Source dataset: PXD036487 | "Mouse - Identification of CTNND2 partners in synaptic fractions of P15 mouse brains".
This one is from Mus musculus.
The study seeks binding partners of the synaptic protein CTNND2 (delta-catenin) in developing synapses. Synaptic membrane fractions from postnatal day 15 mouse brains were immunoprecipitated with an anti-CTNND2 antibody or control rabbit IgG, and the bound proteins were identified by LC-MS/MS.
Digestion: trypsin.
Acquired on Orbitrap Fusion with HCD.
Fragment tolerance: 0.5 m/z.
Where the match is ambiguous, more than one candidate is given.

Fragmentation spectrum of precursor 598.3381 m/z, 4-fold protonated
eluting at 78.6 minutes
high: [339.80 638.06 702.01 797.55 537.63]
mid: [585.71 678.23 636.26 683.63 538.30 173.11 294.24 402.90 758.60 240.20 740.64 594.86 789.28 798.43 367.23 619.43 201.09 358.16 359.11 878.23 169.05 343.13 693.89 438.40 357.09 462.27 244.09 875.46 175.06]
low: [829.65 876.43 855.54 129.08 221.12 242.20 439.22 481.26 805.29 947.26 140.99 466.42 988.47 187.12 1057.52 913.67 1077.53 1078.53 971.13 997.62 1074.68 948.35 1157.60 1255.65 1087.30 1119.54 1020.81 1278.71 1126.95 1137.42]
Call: QDVPPVPAALQSLPALDPRLHR
Match confidence: near certain, 99%
Alternatives: n/a
Intensity explained: 56% | Bond coverage: 11 of 21 | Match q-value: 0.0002 | Protein's organism: Mus musculus | Measured neutral mass: 2389.323 Da | Stretches of unproven order: Q1-D2, P4-V6, S12-L13, P14-D17, P18-H21
What each peak is:
ion	m/z
y1	175.06
b2	244.09
y2-18	294.24
y5^2+	339.80
b3	343.13
b7^2+	367.23
b8^2+	402.90
b9^2+	438.40
y9^2+	538.30
y16^3+	585.71
b6	636.26
y11^2+	638.06
y5	678.23
y19^3+	683.63
y12^2+	702.01
y13^2+	758.60
y15^2+	829.65
b9	875.46
y16^2+	878.23
b10	988.47
y9-17	1057.52
y9	1074.68